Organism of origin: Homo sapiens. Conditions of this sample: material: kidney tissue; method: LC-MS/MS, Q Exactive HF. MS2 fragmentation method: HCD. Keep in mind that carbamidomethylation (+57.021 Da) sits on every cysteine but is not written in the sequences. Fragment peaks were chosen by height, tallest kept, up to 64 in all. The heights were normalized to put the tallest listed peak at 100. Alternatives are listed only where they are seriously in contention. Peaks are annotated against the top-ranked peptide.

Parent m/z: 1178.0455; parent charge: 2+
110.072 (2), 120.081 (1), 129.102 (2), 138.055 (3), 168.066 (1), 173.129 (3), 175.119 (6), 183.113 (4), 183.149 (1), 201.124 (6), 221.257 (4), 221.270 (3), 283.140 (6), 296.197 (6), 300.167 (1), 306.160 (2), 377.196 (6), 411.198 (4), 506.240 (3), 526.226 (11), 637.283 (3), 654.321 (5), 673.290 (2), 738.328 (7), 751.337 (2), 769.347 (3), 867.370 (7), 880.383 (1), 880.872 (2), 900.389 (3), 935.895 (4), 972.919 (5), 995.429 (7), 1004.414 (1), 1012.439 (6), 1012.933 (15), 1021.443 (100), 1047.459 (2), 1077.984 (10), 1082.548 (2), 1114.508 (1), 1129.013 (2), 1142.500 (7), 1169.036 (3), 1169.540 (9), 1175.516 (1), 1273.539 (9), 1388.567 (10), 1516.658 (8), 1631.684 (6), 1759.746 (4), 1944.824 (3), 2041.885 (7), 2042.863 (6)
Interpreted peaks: y1 = 175.119, y2 = 306.160, y3 = 377.196, y4 = 506.240, y5 = 637.283, y6 = 738.328, y7 = 867.370, y8 = 995.429, y9 = 1142.500, y10 = 1273.539, y11 = 1388.567, y12 = 1516.658, y13 = 1631.684, y14 = 1759.746, y14++ = 880.383, y16 = 1944.824, y16++ = 972.919, y17 = 2041.885, y17++ = 1021.443, y18++ = 1077.984, b2 = 201.124, b10 = 1082.548, y15-NH3++ = 935.895, y17-H2O++ = 1012.439, y17-NH3++ = 1012.933, b2-H2O = 183.113, b3-H2O = 296.197, a2 = 173.129, precursor-H2O++ = 1169.036, precursor-NH3++ = 1169.540, int(PGQ) = 283.140, int(PGQQ) = 411.198, int(PGQQD) = 526.226, int(PGQQDK) = 654.321, immonium F = 120.081
Proposed peptide: VTIPGQQDKDMFQETMEAMR
Confidence in the match: high, 99%
Other possibilities: none
Modifications: none
Precursor error: +2.5 ppm
Share of listed intensity explained: 88%
Backbone bonds with an ion: 17 of 19
Protein: Myosin-9 (MYH9, P35579)
Organism: Homo sapiens
Residues whose order the peaks leave open: V1-T2, G5-Q6